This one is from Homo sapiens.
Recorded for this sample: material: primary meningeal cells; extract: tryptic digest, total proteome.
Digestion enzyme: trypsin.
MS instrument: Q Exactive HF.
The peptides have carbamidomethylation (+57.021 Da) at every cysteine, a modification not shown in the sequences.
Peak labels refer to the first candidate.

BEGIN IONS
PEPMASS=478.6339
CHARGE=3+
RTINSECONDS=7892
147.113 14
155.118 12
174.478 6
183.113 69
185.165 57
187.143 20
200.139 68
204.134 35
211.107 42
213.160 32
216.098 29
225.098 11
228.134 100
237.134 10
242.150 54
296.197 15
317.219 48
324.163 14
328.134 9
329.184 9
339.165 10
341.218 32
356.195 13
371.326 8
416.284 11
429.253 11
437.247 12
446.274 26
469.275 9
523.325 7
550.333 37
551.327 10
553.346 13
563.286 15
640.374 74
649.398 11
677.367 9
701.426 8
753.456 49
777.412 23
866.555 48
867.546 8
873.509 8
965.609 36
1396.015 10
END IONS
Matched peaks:
- 228.134: b2
- 640.374: y6
- 200.139: a2
- 185.165: internal VL-CO
- 242.150: internal LQ
- 753.456: y7
- 317.219: y3
- 866.555: y8
- 211.107: b2-NH3
- 550.333: b5-H2O
- 965.609: y9
- 204.134: y2
- 341.218: b3
- 213.160: internal VL
- 324.163: internal SHV
- 147.113: y1
- 356.195: internal NLQ
- 553.346: y5
- 437.247: internal LSHV
- 416.284: y4
- 225.098: internal SH
- 237.134: internal HV
- 551.327: b5-NH3
- 469.275: b4
Potential peptides:
1. LNLQVLLSHVLGK, very strong
Modifications: none; Monoisotopic mass: 1432.8766 Da; Bonds covered: 11 of 12; Stretches of unproven order: L1-N2